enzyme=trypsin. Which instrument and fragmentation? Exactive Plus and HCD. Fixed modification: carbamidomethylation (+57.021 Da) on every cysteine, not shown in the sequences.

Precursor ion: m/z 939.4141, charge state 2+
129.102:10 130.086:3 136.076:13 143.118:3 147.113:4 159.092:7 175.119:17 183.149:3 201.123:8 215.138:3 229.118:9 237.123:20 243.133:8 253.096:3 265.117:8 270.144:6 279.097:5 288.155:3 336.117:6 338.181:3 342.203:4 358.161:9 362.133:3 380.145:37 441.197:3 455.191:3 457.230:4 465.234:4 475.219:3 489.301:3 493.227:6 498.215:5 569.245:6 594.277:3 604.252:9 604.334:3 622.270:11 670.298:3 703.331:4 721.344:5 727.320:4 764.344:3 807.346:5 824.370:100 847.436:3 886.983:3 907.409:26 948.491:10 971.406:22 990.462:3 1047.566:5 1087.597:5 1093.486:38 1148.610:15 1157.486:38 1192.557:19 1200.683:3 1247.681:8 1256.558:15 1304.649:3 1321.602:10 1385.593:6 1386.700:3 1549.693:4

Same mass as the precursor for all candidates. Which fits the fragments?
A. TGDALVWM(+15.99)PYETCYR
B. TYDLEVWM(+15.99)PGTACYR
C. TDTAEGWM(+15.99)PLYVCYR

Choice B (TYDLEVWM(+15.99)PGTACYR). Count of matched b and y ions: 3 for A, 18 for B and 3 for C.

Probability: 0.99
Labelled peaks: y(1) = 175.119, y(2) = 338.181, y(3) = 498.215, y(4) = 569.245, y(5) = 670.298, y(6) = 727.320, y(7) = 824.370, y(8) = 971.406, y(9) = 1157.486, y(10) = 1256.558, y(11) = 1385.593, y(13)²⁺ = 807.346, b(2) = 265.117, b(3) = 380.145, b(4) = 493.227, b(5) = 622.270, b(6) = 721.344, b(7) = 907.409, y(9)-CH4SO = 1093.486, y(10)-CH4SO = 1192.557, y(11)-CH4SO = 1321.602, b(3)-H2O = 362.133, b(4)-H2O = 475.219, b(5)-H2O = 604.252, b(6)-H2O = 703.331, b(8)-CH4SO = 990.462, a(2) = 237.123, a(4) = 465.234, a(5) = 594.277, internal-DL-CO = 201.123, internal-LE-CO = 215.138, internal-DL = 229.118, internal-LE = 243.133, internal-YD = 279.097, internal-LEV = 342.203, internal-DLE = 358.161, internal-DLEV = 457.230, immonium Y = 136.076, immonium W = 159.092
Probably mixed in: YGDFFVTVTGCKDVIR [z=2] - b(3) = 336.117, y(8) = 948.491, y(9) = 1047.566, y(10) = 1148.610, y(11) = 1247.681